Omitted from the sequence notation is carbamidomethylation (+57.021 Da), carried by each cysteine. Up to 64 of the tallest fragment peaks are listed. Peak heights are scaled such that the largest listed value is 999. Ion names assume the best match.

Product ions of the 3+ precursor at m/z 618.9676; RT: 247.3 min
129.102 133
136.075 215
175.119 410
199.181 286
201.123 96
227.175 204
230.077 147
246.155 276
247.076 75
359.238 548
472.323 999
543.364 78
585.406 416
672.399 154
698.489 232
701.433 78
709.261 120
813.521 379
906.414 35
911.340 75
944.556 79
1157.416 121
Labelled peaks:
y1 +R: 175.12
y2 +A: 246.16
y3 +L: 359.24
y4 +I: 472.32
y5 +L: 585.41
y6 +L: 698.49
y7 +D: 813.52
y8 +M: 944.56
b6: 709.26
b8 +MA: 911.34
b10 +MD: 1157.42
int(LL-CO): 199.18
int(LL): 227.18
int(DM): 247.08
Best hit: FGCQTDMAMDLLILAR [0.99]
Chemical formula: C79H131N21O24S3; Calculated mass: 1853.8838 Da; Precursor error: -1.5 ppm; Backbone bonds with an ion: 9 of 15; Species: Pseudomonas putida; Observed mass: 1853.881 Da

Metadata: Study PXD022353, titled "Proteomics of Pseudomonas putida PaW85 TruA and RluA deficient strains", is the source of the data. Species of origin: Pseudomonas putida KT2440. Conditions of this sample: strain: PaW85 (KT2440 isogenic); material: whole cells; genotype: rluA deletion; medium: M9 glucose + casamino acids; time: mid-log phase. Digestion was done with trypsin. Instrument = LTQ Orbitrap XL.